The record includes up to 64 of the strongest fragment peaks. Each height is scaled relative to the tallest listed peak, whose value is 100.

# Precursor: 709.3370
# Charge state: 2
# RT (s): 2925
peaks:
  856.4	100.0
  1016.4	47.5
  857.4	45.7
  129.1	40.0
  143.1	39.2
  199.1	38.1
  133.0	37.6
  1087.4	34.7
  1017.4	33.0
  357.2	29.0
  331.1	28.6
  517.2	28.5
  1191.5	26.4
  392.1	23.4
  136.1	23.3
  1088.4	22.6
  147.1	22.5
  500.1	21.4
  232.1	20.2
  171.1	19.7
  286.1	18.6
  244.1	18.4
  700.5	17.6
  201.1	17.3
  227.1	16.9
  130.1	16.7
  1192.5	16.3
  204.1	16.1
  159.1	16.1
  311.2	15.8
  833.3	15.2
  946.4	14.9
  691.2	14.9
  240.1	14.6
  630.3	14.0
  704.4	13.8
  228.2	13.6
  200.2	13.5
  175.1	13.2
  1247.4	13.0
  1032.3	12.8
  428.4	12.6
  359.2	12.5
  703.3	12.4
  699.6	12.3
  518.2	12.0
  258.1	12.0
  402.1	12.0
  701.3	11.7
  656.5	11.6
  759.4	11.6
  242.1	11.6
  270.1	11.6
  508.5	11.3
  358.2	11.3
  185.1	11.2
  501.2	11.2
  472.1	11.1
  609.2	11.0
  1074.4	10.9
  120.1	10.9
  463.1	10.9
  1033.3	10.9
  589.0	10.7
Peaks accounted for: y1-18 at 129.1, a2 at 143.1, y1 at 147.1, b2 at 171.1, y2-18 at 242.1, b3 at 331.1, y3 at 357.2, b4 at 402.1, y4 at 517.2, y4 iso1 at 518.2, y5 at 630.3, p-18^2+ at 700.5, y6 at 759.4, y7 at 856.4, y7 iso1 at 857.4, y8 at 1016.4, y8 iso1 at 1017.4, y9 at 1087.4, y9 iso1 at 1088.4, y10 at 1247.4
Peptide call: AVC[Carbamidomethyl]AC[Carbamidomethyl]PEIC[Carbamidomethyl]PLK (0.99)
Modified residues: carbamidomethylation on C3, carbamidomethylation on C5 and carbamidomethylation on C9 | Molecular formula: C59H100N16O18S3 | Matched intensity: 46% | Backbone bonds with an ion: 9 of 11 | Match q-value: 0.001 | Taxon: Exaiptasia diaphana

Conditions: The sample was sourced from Exaiptasia diaphana. Sample details: material: host tissue fraction (symbionts removed). Cleavage enzyme: trypsin. MS2 spectra: HCD, acquired on Orbitrap Fusion Lumos. Expect fragment mass errors of up to 0.5 m/z.